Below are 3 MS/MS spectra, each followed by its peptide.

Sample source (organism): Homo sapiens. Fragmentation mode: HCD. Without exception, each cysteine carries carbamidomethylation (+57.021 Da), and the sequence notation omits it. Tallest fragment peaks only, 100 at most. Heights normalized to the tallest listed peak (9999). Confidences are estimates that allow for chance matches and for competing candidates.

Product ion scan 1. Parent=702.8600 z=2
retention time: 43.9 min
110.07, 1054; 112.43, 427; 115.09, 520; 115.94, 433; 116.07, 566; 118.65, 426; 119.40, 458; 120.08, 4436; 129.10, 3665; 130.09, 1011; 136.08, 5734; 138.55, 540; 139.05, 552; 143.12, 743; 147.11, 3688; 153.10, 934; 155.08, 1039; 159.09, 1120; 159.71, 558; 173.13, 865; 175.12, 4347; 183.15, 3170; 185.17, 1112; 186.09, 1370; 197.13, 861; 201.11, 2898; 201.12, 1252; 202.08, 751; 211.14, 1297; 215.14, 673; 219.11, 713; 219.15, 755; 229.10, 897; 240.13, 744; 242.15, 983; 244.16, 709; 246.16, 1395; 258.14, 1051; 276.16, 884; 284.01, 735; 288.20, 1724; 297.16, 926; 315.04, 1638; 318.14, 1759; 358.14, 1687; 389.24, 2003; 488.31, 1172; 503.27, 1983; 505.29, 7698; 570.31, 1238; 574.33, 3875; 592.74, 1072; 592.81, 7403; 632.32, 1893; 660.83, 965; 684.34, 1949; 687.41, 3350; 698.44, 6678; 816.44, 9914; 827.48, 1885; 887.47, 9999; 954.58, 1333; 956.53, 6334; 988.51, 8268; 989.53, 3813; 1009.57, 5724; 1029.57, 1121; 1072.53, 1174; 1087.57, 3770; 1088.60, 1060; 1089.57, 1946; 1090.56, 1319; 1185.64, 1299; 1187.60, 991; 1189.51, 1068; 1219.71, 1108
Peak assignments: y1 at 175.12, y2 at 246.16, y4 at 503.27, y5 at 632.32, y7 at 816.44, y8 at 887.47, y10 at 1089.57, b2 at 201.12, a2 at 173.13, immonium W at 159.09
Match: LSN[+0.9840]TTAIAEAWAR
Probability: 95%
Competing matches: n/a
Modified residues: deamidation on N3 | Elemental formula: C61H97N17O21

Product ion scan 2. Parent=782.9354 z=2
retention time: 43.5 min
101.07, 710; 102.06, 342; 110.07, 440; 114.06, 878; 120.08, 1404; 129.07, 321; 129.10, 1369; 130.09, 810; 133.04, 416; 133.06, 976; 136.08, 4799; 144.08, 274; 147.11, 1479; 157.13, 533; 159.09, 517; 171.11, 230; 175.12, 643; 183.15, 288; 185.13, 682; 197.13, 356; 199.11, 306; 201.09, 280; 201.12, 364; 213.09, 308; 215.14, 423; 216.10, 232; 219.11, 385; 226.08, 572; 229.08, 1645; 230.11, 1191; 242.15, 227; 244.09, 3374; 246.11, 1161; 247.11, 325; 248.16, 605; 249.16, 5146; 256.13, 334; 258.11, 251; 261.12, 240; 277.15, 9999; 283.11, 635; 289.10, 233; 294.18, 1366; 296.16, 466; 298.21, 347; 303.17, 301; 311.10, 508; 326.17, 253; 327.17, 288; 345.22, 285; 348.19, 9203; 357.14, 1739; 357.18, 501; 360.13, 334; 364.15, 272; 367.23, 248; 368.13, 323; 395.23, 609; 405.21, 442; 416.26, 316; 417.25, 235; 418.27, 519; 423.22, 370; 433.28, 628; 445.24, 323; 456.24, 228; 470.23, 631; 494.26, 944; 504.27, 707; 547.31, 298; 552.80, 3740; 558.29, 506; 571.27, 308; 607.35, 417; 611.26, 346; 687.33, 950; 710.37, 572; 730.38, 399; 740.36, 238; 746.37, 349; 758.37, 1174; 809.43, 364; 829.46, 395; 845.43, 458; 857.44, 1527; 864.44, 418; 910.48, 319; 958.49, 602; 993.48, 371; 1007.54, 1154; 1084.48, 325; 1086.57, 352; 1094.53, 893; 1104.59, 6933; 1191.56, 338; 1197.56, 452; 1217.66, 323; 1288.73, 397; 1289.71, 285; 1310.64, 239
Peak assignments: y1 at 147.11, y2 at 248.16, y4 at 418.27, y5 at 547.31, y6 at 710.37, y7 at 809.43, y9 at 1007.54, y9++ at 504.27, y10 at 1104.59, y10++ at 552.80, b2 at 277.15, b3 at 348.19, y1-H2O at 129.10, y1-NH3 at 130.09, a2 at 249.16, internal LA-CO at 157.13, internal AV at 171.11, internal LA at 185.13, internal PT at 199.11, internal EA at 201.09, internal TV at 201.12, internal PPT at 296.16, internal LAL at 298.21, internal YEA at 364.15, internal PPTV at 395.23, internal PPTVY at 558.29, internal PPTVYE at 687.33, immonium E at 102.06, immonium Y at 136.08
Match: YLALPPTVYEAVTK
Probability: 99%
Competing matches: n/a
Modified residues: none | Elemental formula: C75H117N15O21

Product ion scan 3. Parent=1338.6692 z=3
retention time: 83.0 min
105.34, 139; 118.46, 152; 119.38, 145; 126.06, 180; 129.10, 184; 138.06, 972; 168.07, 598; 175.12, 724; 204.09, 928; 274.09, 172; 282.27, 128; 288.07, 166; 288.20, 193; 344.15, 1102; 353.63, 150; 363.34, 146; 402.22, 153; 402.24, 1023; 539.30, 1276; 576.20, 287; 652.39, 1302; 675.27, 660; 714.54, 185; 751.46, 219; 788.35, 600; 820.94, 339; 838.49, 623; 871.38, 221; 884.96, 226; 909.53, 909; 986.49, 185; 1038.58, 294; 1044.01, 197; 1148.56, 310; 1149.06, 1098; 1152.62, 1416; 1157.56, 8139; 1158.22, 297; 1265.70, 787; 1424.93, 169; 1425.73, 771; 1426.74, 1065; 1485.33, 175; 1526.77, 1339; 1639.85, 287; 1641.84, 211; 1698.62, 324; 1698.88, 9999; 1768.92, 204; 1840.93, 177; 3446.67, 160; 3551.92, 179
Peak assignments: y1 at 175.12, y2 at 288.20, y3 at 402.24, y4 at 539.30, y5 at 652.39, y6 at 751.46, y7 at 838.49, y8 at 909.53, y9 at 1038.58, y10 at 1152.62, y11 at 1265.70, y12 at 1425.73, y13 at 1526.77, y14 at 1639.85, y15 at 1768.92, y15++ at 884.96, y20++ at 1157.56, y20-H2O++ at 1148.56, y20-NH3++ at 1149.06, internal DDI at 344.15, y12 isotope at 1426.74
Match: [+43.0058]-KDDIQKMNPPKFSKVEDMAELTCLNEASVLHNLR
Probability: 90%
Competing matches: n/a
Modified residues: carbamylation on the N-terminus | Elemental formula: C171H281N49O56S3